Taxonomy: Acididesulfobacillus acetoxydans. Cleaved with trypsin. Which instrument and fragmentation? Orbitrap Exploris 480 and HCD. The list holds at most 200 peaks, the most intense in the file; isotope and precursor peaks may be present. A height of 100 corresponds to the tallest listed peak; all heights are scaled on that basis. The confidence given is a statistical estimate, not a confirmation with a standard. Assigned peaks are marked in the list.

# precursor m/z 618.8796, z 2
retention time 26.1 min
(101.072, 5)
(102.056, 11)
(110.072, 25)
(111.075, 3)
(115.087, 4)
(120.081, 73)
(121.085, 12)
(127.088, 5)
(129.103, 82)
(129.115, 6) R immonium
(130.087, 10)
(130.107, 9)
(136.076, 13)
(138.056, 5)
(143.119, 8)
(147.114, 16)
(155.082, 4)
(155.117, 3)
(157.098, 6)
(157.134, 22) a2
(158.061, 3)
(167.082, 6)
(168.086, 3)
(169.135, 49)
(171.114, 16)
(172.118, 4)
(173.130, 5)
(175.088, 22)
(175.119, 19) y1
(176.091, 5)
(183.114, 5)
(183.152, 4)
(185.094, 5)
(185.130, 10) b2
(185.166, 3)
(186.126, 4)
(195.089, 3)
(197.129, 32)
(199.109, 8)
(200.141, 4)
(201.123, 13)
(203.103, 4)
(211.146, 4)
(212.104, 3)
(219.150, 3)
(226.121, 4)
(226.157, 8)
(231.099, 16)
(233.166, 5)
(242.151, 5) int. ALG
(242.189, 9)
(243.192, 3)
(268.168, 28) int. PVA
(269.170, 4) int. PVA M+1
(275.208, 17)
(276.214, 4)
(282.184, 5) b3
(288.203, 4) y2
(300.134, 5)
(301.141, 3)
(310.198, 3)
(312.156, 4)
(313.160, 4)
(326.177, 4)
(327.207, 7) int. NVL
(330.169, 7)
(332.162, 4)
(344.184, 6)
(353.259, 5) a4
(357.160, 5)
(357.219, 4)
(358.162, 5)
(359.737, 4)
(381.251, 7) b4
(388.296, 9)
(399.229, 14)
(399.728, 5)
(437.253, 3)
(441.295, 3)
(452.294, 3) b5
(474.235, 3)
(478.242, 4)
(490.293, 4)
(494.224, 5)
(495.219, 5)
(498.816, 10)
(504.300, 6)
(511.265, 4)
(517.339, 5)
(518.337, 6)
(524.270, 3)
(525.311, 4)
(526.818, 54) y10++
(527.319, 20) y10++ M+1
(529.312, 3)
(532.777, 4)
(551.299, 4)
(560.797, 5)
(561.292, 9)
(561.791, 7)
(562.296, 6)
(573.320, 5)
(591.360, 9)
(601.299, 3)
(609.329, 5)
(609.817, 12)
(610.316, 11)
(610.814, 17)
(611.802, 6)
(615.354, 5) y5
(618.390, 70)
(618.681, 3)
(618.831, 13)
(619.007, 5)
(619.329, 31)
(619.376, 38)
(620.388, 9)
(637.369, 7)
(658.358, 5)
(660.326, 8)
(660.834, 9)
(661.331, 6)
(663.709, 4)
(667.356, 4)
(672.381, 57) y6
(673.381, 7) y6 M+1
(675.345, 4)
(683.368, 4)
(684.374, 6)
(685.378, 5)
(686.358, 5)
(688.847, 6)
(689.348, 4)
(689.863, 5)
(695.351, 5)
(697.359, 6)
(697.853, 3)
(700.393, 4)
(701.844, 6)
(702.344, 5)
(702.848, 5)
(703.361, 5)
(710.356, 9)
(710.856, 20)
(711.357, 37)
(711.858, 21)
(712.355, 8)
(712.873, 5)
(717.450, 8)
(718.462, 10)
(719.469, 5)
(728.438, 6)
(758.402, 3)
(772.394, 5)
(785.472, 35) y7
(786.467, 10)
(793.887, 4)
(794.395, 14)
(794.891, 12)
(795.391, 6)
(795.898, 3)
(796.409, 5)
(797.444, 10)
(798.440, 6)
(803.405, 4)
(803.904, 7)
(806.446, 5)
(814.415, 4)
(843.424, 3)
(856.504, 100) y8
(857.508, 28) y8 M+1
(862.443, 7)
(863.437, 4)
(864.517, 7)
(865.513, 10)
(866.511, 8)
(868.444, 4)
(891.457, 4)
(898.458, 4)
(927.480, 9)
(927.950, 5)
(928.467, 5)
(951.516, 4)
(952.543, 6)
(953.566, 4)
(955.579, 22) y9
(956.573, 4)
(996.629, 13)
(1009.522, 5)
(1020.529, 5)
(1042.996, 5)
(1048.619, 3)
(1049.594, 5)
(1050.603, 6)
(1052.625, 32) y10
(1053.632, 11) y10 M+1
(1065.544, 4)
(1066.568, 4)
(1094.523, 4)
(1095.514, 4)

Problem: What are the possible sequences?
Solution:
#1 AIPVALGNNVLR, probability 99%

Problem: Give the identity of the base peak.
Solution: It is y8 at m/z 856.504: the last 8 residues (ALGNNVLR), charge 1+.

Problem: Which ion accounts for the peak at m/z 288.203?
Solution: Identity of m/z 288.203: y2 - the last 2 residues (LR), charge 1+.

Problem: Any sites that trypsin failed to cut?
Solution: No, none.

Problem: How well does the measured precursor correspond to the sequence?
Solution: Calc. m/z 618.8748, error +7.8 ppm.